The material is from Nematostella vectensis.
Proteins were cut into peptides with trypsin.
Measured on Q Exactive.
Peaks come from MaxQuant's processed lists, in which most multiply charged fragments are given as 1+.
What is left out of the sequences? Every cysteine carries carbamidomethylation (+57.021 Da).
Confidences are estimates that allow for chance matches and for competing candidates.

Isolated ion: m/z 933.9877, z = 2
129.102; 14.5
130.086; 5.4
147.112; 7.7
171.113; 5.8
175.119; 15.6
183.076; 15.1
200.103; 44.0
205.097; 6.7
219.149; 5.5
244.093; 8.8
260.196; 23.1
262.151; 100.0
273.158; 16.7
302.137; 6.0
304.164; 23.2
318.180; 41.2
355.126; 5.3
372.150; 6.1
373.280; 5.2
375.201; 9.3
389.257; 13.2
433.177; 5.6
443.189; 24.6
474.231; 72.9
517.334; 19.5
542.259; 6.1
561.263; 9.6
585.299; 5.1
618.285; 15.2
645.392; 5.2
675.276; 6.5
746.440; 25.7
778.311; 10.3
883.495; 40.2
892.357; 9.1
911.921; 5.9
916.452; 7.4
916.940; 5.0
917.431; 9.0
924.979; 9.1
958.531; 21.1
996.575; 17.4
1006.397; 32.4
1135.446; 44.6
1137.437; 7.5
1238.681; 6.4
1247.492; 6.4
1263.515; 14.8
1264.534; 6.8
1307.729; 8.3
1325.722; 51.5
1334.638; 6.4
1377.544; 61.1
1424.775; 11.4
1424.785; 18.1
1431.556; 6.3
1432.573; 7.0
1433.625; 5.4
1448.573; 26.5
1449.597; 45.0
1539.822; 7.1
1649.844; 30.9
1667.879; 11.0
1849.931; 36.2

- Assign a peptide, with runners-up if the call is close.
  * AQQDVSNQLHTQGSLLK (confidence 0.99)

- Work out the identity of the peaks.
  * 147.112 = y_1
* 260.196 = y_2
* 373.280 = y_3
* 517.334 = y_5
* 645.392 = y_6
* 746.440 = y_7
* 883.495 = y_8
* 996.575 = y_9
* 1238.681 = y_11
* 1325.722 = y_12
* 1424.785 = y_13
* 1539.822 = y_14
* 1667.879 = y_15
* 200.103 = b_2
* 443.189 = b_4
* 542.259 = b_5
* 561.263 = b_10++
* 129.102 = y_1-H2O
* 130.086 = y_1-NH3
* 1649.844 = y_15-H2O
* 183.076 = b_2-NH3
* 924.979 = precursor-H2O++
* 302.137 = internal DVS
* 372.150 = internal QQD

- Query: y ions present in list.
  y1, y2, y3, y5, y6, y7, y8, y9, y11, y12, y13, y14 and y15.

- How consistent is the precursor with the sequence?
  Calc. m/z 933.9870, error +0.7 ppm.

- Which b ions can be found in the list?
  b2, b4, b5 and b10.

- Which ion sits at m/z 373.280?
  The ion at m/z 373.280 is y_3, corresponding to the last 3 residues (LLK), charge 1+.